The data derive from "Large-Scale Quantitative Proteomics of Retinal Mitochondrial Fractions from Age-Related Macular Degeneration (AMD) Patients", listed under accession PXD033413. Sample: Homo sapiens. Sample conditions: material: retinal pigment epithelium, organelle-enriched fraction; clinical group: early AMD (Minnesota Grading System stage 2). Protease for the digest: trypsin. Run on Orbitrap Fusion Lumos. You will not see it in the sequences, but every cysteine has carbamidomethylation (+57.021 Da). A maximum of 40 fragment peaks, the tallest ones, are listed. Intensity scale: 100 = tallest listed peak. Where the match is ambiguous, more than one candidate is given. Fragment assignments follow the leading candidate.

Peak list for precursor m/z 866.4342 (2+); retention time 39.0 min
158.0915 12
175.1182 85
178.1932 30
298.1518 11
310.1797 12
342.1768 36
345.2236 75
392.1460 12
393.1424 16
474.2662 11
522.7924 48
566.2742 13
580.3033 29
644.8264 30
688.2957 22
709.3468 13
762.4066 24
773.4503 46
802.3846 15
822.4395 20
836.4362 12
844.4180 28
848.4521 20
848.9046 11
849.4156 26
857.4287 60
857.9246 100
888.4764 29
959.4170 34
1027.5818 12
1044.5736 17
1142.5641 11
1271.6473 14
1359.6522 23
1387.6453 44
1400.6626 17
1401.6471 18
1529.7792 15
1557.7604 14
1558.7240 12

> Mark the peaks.
parent-17(2+) 857.9246
y1 175.1182
y3 345.2236
parent-18(2+) 857.4287
y9(2+) 522.7924
y7 773.4503
b11 1387.6453
b7 959.4170
y11(2+) 644.8264
y8 888.4764
y10(2+) 580.3033
a11 1359.6522
b5 688.2957
y12-17 1400.6626
y9 1044.5736
y13(2+) 802.3846
b13 1557.7604
y12(2+) 709.3468
y1-17 158.0915
y4 474.2662
b2-17 298.1518

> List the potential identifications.
KWEEDRDTVVEGLR
Match probability: 99%

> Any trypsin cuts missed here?
2: after K1 and R6.

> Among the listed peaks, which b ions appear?
b5, b7, b11 and b13.